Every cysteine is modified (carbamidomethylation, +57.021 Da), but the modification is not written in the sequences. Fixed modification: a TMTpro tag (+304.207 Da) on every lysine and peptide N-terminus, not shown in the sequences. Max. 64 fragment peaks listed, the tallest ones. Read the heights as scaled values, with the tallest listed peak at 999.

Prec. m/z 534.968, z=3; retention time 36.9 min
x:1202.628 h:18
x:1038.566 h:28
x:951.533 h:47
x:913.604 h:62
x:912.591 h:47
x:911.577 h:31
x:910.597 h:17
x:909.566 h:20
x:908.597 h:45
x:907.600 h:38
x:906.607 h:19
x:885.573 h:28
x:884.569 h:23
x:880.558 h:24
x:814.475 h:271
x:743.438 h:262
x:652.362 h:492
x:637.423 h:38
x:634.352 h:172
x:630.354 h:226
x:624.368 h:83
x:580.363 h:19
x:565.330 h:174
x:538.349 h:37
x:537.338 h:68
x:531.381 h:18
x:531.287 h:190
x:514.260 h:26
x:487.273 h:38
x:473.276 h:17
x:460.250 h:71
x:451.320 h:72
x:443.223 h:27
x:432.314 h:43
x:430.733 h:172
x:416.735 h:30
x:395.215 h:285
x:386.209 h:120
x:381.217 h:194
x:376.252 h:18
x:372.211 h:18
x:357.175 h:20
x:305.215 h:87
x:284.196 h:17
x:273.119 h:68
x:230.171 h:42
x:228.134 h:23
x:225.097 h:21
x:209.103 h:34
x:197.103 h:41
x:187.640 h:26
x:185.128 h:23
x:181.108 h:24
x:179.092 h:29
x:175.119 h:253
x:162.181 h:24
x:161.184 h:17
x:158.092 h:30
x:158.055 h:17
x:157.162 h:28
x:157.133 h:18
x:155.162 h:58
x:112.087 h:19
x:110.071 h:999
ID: PYSHALVAGIDR
Assignment confidence: secure
Competing matches: none in contention
PTMs: only the fixed ones | Elemental formula: C66[13C]7H116N18[15N]2O20 | Calculated monoisotopic mass: 1601.8850 Da | Explained intensity: 78% | Bond coverage: 8 of 11 | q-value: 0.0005 | Protein match: Large ribosomal subunit protein eL27 (RPL27, P61353) | Protein's organism: Homo sapiens | Residues the ladder does not order: P1-Y2, G9-D11
Assignments:
ion	m/z
immonium H	110.07
immonium R-NH3	112.09
AL-CO internal	157.13
y1-NH3	158.09
y1	175.12
HA-CO internal	181.11
AL internal	185.13
SH-CO internal	197.10
HA internal	209.10
SH internal	225.10
VAG internal	228.13
y2-NH3	273.12
ALV internal	284.20
tag ion	305.22
AGID internal	357.18
b4²⁺	395.22
b5²⁺	430.73
y4-NH3	443.22
y4	460.25
b6²⁺	487.27
y5-NH3	514.26
y5	531.29
a2	537.34
b2	565.33
a3	624.37
y6	630.35
b3-H2O	634.35
b3	652.36
y7	743.44
y8	814.48
y9	951.53
y10	1038.57

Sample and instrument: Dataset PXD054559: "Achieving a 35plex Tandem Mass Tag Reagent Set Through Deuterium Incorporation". The material is from Homo sapiens. Experimental condition: material: cells. Protease for the digest: trypsin. Fragmentation used: HCD.